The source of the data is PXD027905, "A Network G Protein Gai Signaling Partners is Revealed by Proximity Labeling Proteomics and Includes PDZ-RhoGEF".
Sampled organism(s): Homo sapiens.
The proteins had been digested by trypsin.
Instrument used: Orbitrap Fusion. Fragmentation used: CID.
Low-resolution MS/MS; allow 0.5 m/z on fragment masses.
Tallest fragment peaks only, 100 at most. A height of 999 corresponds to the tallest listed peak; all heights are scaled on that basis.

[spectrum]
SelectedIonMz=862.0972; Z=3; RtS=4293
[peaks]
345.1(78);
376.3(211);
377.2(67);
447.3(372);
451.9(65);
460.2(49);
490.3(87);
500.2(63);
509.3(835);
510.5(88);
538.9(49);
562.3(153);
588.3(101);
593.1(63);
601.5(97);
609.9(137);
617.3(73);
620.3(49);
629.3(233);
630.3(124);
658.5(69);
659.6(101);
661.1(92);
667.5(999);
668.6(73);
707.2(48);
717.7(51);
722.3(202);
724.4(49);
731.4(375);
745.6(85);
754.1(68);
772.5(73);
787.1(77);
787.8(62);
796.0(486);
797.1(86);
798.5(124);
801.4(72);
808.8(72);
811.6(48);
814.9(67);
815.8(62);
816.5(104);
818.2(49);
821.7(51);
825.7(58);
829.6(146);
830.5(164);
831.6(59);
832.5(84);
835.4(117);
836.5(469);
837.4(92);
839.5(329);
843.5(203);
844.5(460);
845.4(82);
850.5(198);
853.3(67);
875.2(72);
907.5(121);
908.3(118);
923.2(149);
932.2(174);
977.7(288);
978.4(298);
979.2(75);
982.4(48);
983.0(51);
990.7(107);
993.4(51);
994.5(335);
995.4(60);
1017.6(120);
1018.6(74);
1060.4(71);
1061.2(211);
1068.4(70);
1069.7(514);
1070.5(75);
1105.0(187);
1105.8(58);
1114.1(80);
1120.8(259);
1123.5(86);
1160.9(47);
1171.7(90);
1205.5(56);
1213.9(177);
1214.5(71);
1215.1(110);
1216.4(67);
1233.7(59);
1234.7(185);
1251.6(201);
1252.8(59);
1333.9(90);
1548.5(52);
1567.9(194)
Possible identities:
  [+229.1629]-DK[+229.1629]ISDSNDQESANC[+57.0215]DAK[+229.1629] (confidence 0.99)
Chemical formula: C96[13C]12H177N26[15N]3O41S
Matched intensity: 54%
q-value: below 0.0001
Taxon: Homo sapiens
Precursor neutral mass: 2583.270 Da
Residues the ladder does not order: K2-S4, S6-N7
Annotation: 667.5 (b8^2+), 509.3 (b5^2+), 1069.7 (b15^2+), 796.0 (b10^2+), 836.5 (y5), 731.4 (b9^2+), 447.3 (y2), 994.5 (y7), 839.5 (b11^2+), 1120.8 (y16^2+), 376.3 (y1), 722.3 (y4), 1251.6 (y9), 1105.0 (b16^2+), 932.2 (b13^2+), 830.5 (b11-H2O^2+), 562.3 (y3), 923.2 (b13-H2O^2+), 609.9 (b7^2+), 798.5 (b3-NH3), 907.5 (y6), 1017.6 (b5), 837.4 (y5 13C), 1333.9 (b8), 1123.5 (y8), 345.1 (b1), 1018.6 (b5 13C), 617.3 (y9-H2O^2+), 875.2 (b12^2+), 377.2 (y1 13C), 451.9 (b4^2+), 995.4 (y7 13C), 1252.8 (y9 13C)